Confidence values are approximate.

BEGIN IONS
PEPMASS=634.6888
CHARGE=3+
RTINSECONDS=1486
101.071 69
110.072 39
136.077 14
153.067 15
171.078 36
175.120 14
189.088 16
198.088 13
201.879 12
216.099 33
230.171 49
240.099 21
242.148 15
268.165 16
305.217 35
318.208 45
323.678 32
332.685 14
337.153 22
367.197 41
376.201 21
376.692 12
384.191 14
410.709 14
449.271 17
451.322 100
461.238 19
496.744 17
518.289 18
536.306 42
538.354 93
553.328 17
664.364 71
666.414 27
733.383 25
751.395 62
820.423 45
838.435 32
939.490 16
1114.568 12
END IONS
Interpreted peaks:
101.071 Imm-Q
171.078 internal-ST-H2O
189.088 internal-ST
198.088 internal-SQ-H2O
216.099 internal-SQ
305.217 intact tag
318.208 y3^2+
449.271 b2
451.322 y1
518.289 b3-H2O
536.306 b3
538.354 y2
664.364 b4
733.383 b5-H2O
751.395 b5
820.423 b6-H2O
838.435 b6
What it could be:
  (tmtpro)-SGSQSSTSQLPSK(tmtpro) | 99%
Molecular formula: C67[13C]14H138N18[15N]4O29
Monoisotopic mass: 1901.0351 Da
Precursor mass error: +5.0 ppm
Share of listed intensity explained: 61%
Cleavages seen: 8 of 12
Protein: CDKN2A-interacting protein (Cdkn2aip, Q8BI72)
Species: Mus musculus

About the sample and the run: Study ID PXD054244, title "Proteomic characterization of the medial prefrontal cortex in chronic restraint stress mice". Sample species: Mus musculus. Sample conditions: material: medial prefrontal cortex. Peptides were generated by digestion with trypsin. The peptides were measured on Orbitrap Fusion Lumos.